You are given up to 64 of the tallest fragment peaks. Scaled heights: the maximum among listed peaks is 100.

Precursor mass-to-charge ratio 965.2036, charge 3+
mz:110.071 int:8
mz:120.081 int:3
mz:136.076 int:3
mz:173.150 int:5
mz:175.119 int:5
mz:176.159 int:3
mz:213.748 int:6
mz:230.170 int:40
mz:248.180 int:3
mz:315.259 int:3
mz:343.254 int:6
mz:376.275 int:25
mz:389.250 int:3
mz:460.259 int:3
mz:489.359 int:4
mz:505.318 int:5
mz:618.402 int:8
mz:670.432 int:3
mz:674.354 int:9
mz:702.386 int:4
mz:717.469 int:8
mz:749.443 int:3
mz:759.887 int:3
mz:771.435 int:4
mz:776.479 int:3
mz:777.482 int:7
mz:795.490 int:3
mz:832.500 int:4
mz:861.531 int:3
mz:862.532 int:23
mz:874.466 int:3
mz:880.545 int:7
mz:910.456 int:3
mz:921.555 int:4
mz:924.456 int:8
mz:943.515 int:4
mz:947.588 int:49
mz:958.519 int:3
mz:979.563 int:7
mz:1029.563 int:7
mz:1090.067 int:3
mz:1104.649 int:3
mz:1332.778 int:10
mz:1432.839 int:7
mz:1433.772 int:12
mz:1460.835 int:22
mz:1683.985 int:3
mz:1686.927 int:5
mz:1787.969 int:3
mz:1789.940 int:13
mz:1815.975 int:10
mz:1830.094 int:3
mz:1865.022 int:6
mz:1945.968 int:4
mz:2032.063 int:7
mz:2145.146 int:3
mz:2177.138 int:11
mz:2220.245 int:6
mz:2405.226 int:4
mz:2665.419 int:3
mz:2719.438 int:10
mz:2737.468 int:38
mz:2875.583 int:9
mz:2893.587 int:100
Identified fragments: 376.275 y1 +K[TMT6plex]; 505.318 y2 +E; 618.402 y3 +L; 717.469 y4 +V; 832.500 y5 +D; 979.563 y6 +F; 1433.772 y10; 2220.245 y15; 343.254 b1 +[TMT6plex]-L; 674.354 b4 +SED; 874.466 b6 +SL; 1332.778 b8 +TK[TMT6plex]; 1460.835 b9 +Q; 1686.927 b11 +PE; 1815.975 b12 +E; 2177.138 b15 +VFD; 315.259 a1; 1432.839 a9; 1787.969 a12; 2893.587 prec; 120.081 imm F; 230.170 cleaved tag
Match: [TMT6plex]-LSEDSLTK[TMT6plex]QPEEVFDVLEK[TMT6plex] (near certain)
Modified residues: a TMT 6/10/11-plex tag on the N-terminus, a TMT 6/10/11-plex tag on K8 and a TMT 6/10/11-plex tag on K19
Precursor error: -1.8 ppm
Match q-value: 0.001
Species: Homo sapiens

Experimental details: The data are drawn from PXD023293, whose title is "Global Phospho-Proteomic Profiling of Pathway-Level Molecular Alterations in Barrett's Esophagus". The biological source of the sample is Homo sapiens. Recorded for this sample: material: esophageal biopsy; multiplexed: Barrett's esophagus, paired adjacent normal and non-Barrett's control biopsies. Enzyme: trypsin. The instrument was Q Exactive HF-X. Multiply charged fragments may be listed at their singly charged m/z, since the data were charge-deconvoluted.